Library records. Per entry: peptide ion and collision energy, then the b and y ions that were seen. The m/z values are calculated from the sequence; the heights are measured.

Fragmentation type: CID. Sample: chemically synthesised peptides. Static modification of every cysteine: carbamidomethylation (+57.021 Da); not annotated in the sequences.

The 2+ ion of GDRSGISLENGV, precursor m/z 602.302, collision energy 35
'543.762','1.00' "b11^2"
'586.294','0.58' "b6"
'515.252','0.50' "b10^2"
'786.410','0.48' "b8"
'915.453','0.43' "b9"
'618.309','0.19' "y6"
'516.278','0.17' "y10^2"
'573.791','0.16' "y11^2"
'531.277','0.14' "y5"
'673.326','0.12' "b7"
'289.151','0.12' "y3"
'473.210','0.12' "b5"
'458.230','0.11' "b9^2"
'418.193','0.11' "y4"
'329.157','0.10' "b3"
'1029.496','0.07' "b10"
'337.167','0.07' "b7^2"
'731.393','0.05' "y7"
'875.447','0.05' "y9"
'416.189','0.05' "b4"
'1086.517','0.04' "b11"
'788.415','0.03' "y8"
'175.108','0.02' "y2"
'173.056','0.02' "b2"
'1031.548','0.01' "y10"

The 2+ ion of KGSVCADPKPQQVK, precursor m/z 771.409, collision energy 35
'718.319','1.00' "b7"
'824.499','0.87' "y7"
'599.351','0.14' "y5"
'707.361','0.12' "y13^2"
'678.851','0.08' "y12^2"
'943.467','0.07' "b9"
'698.356','0.07' "b13^2"
'603.292','0.03' "b6"
'1170.594','0.02' "y10"
'939.526','0.02' "y8"
'1168.578','0.02' "b11"
'1010.563','0.01' "y9"
'532.255','0.01' "b5"
'372.224','0.01' "b4"
'727.446','0.01' "y6"
'648.822','0.01' "b12^2"
'374.240','0.01' "y3"
'1296.636','0.01' "b12"
'502.298','0.01' "y4"
'408.189','0.01' "b8^2"
'1413.715','0.01' "y13"
'815.372','0.01' "b8"
'472.237','0.01' "b9^2"
'1269.662','0.01' "y11"
'1395.705','0.01' "b13"
'1356.694','0.01' "y12"
'412.753','0.01' "y7^2"
'273.156','0.01' "b3"
'1040.519','0.01' "b10"
'470.267','0.01' "y8^2"

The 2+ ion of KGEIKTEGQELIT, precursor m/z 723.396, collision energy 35
'663.867','1.00' "b12^2"
'607.325','0.40' "b11^2"
'786.436','0.09' "b7"
'428.250','0.08' "b4"
'556.345','0.05' "b5"
'971.516','0.05' "b9"
'1100.558','0.04' "b10"
'1213.642','0.04' "b11"
'550.783','0.04' "b10^2"
'657.393','0.03' "b6"
'1317.690','0.03' "y12"
'1018.542','0.02' "y9"
'315.166','0.02' "b3"
'1131.626','0.02' "y10"
'486.261','0.02' "b9^2"
'890.447','0.01' "y8"
'843.457','0.01' "b8"
'660.356','0.01' "y6"
'789.399','0.01' "y7"
'603.335','0.01' "y5"
'1260.668','0.01' "y11"
'233.150','0.01' "y2"
'659.348','0.01' "y12^2"
'475.276','0.01' "y4"
'422.232','0.01' "b8^2"
'1326.726','0.01' "b12"
'346.234','0.01' "y3"
'566.316','0.01' "y10^2"
'630.838','0.01' "y11^2"

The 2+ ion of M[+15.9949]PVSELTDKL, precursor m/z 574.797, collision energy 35
'805.430','1.00' "y7"
'904.499','0.53' "y8"
'889.397','0.53' "b8"
'344.164','0.47' "b3"
'476.271','0.45' "y4"
'589.356','0.40' "y5"
'509.250','0.40' "b9^2"
'245.095','0.33' "b2"
'501.279','0.25' "y9^2"
'1001.551','0.25' "y9"
'673.323','0.24' "b6"
'774.370','0.22' "b7"
'718.398','0.20' "y6"
'260.197','0.19' "y2"
'375.224','0.17' "y3"
'560.238','0.15' "b5"
'431.196','0.11' "b4"
'1017.492','0.09' "b9"
'452.753','0.02' "y8^2"
'403.219','0.02' "y7^2"
'295.181','0.01' "y5^2"

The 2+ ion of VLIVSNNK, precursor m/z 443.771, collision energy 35
'674.383','1.00' "y6"
'213.160','0.45' "b2"
'561.299','0.44' "y5"
'462.231','0.22' "y4"
'326.244','0.17' "b3"
'425.312','0.14' "b4"
'337.695','0.11' "y6^2"
'281.153','0.06' "y5^2"
'375.199','0.04' "y3"
'787.467','0.03' "y7"
'512.344','0.02' "b5"
'394.237','0.01' "y7^2"
'261.156','0.01' "y2"
'626.387','0.01' "b6"
'740.430','0.01' "b7"
'147.113','0.01' "y1"

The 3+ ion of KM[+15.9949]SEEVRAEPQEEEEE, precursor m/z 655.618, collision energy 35
'909.397','1.00' "b15^2"
'844.875','0.63' "b14^2"
'845.358','0.63' "y14^2"
'780.354','0.31' "b13^2"
'715.833','0.28' "b12^2"
'538.756','0.22' "b9^2"
'889.342','0.08' "y7"
'535.188','0.05' "y4"
'918.876','0.05' "y15^2"
'277.103','0.03' "y2"
'406.146','0.02' "y3"
'438.716','0.02' "b7^2"
'664.231','0.02' "y5"
'623.265','0.01' "y10^2"
'801.842','0.01' "y13^2"
'587.282','0.01' "b10^2"
'621.255','0.01' "b5"
'720.323','0.01' "b6"
'1076.504','0.01' "b9"
'792.289','0.01' "y6"
'1018.385','0.01' "y8"
'1089.422','0.01' "y9"
'737.321','0.01' "y12^2"
'672.799','0.01' "y11^2"
'492.212','0.01' "b4"
'1173.557','0.01' "b10"
'276.138','0.01' "b2"
'876.424','0.01' "b7"
'311.131','0.01' "b5^2"
'947.461','0.01' "b8"
'363.170','0.01' "b3"
'1245.523','0.01' "y10"
'1301.615','0.01' "b11"

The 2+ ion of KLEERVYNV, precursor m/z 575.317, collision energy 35
'908.447','1.00' "y7"
'1021.531','0.97' "y8"
'516.777','0.92' "b8^2"
'779.405','0.42' "y6"
'918.504','0.22' "b7"
'755.441','0.17' "b6"
'650.362','0.17' "y5"
'459.756','0.16' "b7^2"
'371.229','0.13' "b3"
'494.261','0.11' "y4"
'656.373','0.10' "b5"
'232.129','0.09' "y2"
'242.186','0.07' "b2"
'395.193','0.06' "y3"
'500.271','0.05' "b4"
'378.224','0.03' "b6^2"
'1032.547','0.03' "b8"
'511.269','0.02' "y8^2"
'390.206','0.01' "y6^2"

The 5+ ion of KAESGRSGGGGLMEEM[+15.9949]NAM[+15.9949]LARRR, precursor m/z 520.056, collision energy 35
'594.793','1.00' "b13^2"
'529.273','0.85' "b12^2"
'502.283','0.69' "y8^2"
'659.314','0.64' "b14^2"
'640.322','0.62' "y10^2"
'704.843','0.50' "y11^2"
'575.800','0.39' "y9^2"
'472.731','0.30' "b11^2"
'473.235','0.30' "b5"
'470.231','0.24' "y11^3"
'445.261','0.21' "y7^2"
'427.217','0.19' "y10^3"
'608.627','0.19' "y16^3"
'723.836','0.15' "b15^2"
'384.203','0.13' "y9^3"
'487.321','0.12' "y3"
'409.743','0.11' "y6^2"
'593.598','0.11' "b18^3"
'627.634','0.10' "y17^3"
'716.369','0.10' "b7"
'656.645','0.08' "y18^3"
'439.879','0.07' "b14^3"
'756.697','0.07' "y21^3"
'589.620','0.07' "y15^3"
'770.363','0.06' "y12^2"
'570.613','0.06' "y14^3"
'629.337','0.06' "b6"
'680.305','0.06' "b20^3"
'558.358','0.05' "y4"
'444.220','0.05' "b10^2"
'642.610','0.05' "b19^3"
'415.709','0.05' "b9^2"
'708.679','0.04' "y19^3"
'551.606','0.04' "y13^3"
'513.911','0.04' "y12^3"
'387.199','0.04' "b8^2"
'175.119','0.04' "y1"
'797.353','0.03' "b16^2"
'329.182','0.03' "b3"
'569.919','0.03' "b17^3"
'671.442','0.03' "y5"
'277.475','0.02' "b9^3"
'331.220','0.02' "y2"
'416.214','0.02' "b4"
'727.686','0.02' "y20^3"
'244.164','0.02' "y3^2"
'336.225','0.02' "y5^2"
'353.184','0.02' "b12^3"
'912.437','0.02' "y16^2"
'200.139','0.01' "b2"
'773.390','0.01' "b8"
'297.176','0.01' "y7^3"
'315.172','0.01' "b6^2"
'315.490','0.01' "b11^3"
'335.191','0.01' "y8^3"
'854.375','0.01' "b17^2"
'830.411','0.01' "b9"
'296.483','0.01' "b10^3"
'799.711','0.01' "y22^3"
'166.114','0.01' "y2^2"
'258.468','0.01' "b8^3"
'944.454','0.01' "b11"
'186.791','0.01' "y4^3"
'855.416','0.01' "y14^2"
'887.433','0.01' "b10"
'818.478','0.01' "y6"
'224.486','0.01' "y5^3"
'808.051','0.01' "b23^3"
'273.497','0.01' "y6^3"
'239.461','0.01' "b7^3"
'823.390','0.01' "y23^3"
'963.411','0.01' "b19^2"
'237.121','0.01' "b5^2"
'210.450','0.01' "b6^3"
'1057.538','0.01' "b12"
'165.095','0.01' "b3^2"
'889.515','0.01' "y7"
'889.893','0.01' "b18^2"
'1055.472','0.01' "b21^2"
'1234.581','0.01' "y23^2"
'1003.558','0.01' "y8"
'1062.515','0.01' "y19^2"
'163.112','0.01' "y3^3"
'1019.953','0.01' "b20^2"
'984.464','0.01' "y18^2"
'1134.541','0.01' "y21^2"
'1279.636','0.01' "y10"
'1188.579','0.01' "b13"

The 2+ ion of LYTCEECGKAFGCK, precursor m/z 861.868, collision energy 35
'582.270','1.00' "y5"
'723.794','0.93' "y12^2"
'767.387','0.88' "y7"
'307.143','0.87' "y2"
'805.326','0.78' "y13^2"
'511.233','0.68' "y4"
'1056.460','0.62' "y9"
'364.165','0.60' "y3"
'927.418','0.57' "y8"
'673.270','0.57' "y11^2"
'1212.502','0.51' "b10"
'788.815','0.47' "b13^2"
'710.365','0.45' "y6"
'1141.465','0.44' "b9"
'571.236','0.39' "b9^2"
'1446.581','0.39' "y12"
'796.318','0.37' "b6"
'1345.533','0.33' "y11"
'1359.571','0.30' "b11"
'680.289','0.26' "b11^2"
'528.734','0.23' "y9^2"
'1576.623','0.18' "b13"
'1185.503','0.18' "y10"
'538.233','0.18' "b4"
'384.197','0.18' "y7^2"
'378.202','0.18' "b3"
'667.276','0.15' "b5"
'593.255','0.15' "y10^2"
'277.155','0.15' "b2"
'956.349','0.11' "b7"
'464.212','0.05' "y8^2"
'1013.370','0.05' "b8"

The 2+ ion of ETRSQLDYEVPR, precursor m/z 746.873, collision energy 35
'663.346','1.00' "y5"
'682.352','0.82' "y11^2"
'830.400','0.80' "b7"
'371.240','0.23' "y3"
'1122.506','0.22' "b9"
'1221.575','0.11' "b10"
'1106.548','0.11' "y9"
'778.373','0.08' "y6"
'715.373','0.07' "b6"
'272.172','0.07' "y2"
'891.457','0.06' "y7"
'993.464','0.05' "b8"
'631.828','0.04' "y10^2"
'387.199','0.04' "b3"
'500.283','0.03' "y4"
'1019.516','0.03' "y8"
'1318.627','0.02' "b11"
'602.289','0.02' "b5"
'389.690','0.02' "y6^2"
'474.231','0.01' "b4"
'510.261','0.01' "y8^2"
'659.817','0.01' "b11^2"
'497.235','0.01' "b8^2"
'611.291','0.01' "b10^2"
'358.190','0.01' "b6^2"
'446.232','0.01' "y7^2"
'231.098','0.01' "b2"
'1363.696','0.01' "y11"
'1262.649','0.01' "y10"

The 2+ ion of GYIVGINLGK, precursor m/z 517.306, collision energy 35
'601.367','1.00' "y6"
'700.435','0.82' "y7"
'334.176','0.49' "b3"
'433.245','0.47' "b4"
'813.519','0.28' "y8"
'407.263','0.25' "y8^2"
'431.261','0.19' "y4"
'603.350','0.17' "b6"
'221.092','0.16' "b2"
'544.345','0.15' "y5"
'490.266','0.11' "b5"
'830.477','0.07' "b8"
'204.134','0.04' "y2"
'317.218','0.03' "y3"
'887.499','0.02' "b9"
'717.393','0.02' "b7"
'488.795','0.01' "y9^2"
'350.721','0.01' "y7^2"
'147.113','0.01' "y1"
'301.187','0.01' "y6^2"
'976.583','0.01' "y9"

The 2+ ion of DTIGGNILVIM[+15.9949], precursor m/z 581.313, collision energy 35
'279.137','1.00' "y2"
'491.290','0.99' "y4"
'996.572','0.91' "b10"
'883.488','0.80' "b9"
'671.336','0.62' "b7"
'378.206','0.51' "y3"
'784.420','0.43' "b8"
'832.460','0.28' "y8"
'166.053','0.24' "y1"
'604.374','0.20' "y5"
'387.187','0.10' "b4"
'718.417','0.09' "y6"
'444.209','0.08' "b5"
'945.544','0.05' "y9"
'330.166','0.04' "b3"
'775.438','0.04' "y7"
'217.082','0.02' "b2"

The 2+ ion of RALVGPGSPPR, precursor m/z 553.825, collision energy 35
'738.426','1.00' "b8"
'950.542','0.53' "y10"
'667.352','0.32' "y7"
'369.224','0.26' "y3"
'879.505','0.23' "y9"
'610.331','0.19' "y6"
'440.256','0.18' "y9^2"
'440.298','0.18' "b4"
'497.319','0.18' "b5"
'766.421','0.18' "y8"
'651.394','0.11' "b7"
'932.531','0.11' "b10"
'175.119','0.07' "y1"
'456.257','0.07' "y4"
'341.230','0.07' "b3"
'249.163','0.06' "b5^2"
'228.146','0.04' "b2"
'835.478','0.04' "b9"
'272.172','0.03' "y2"
'334.180','0.03' "y7^2"
'513.278','0.02' "y5"
'418.243','0.02' "b9^2"
'594.372','0.02' "b6"
'466.769','0.01' "b10^2"
'326.200','0.01' "b7^2"
'305.669','0.01' "y6^2"
'257.143','0.01' "y5^2"
'297.690','0.01' "b6^2"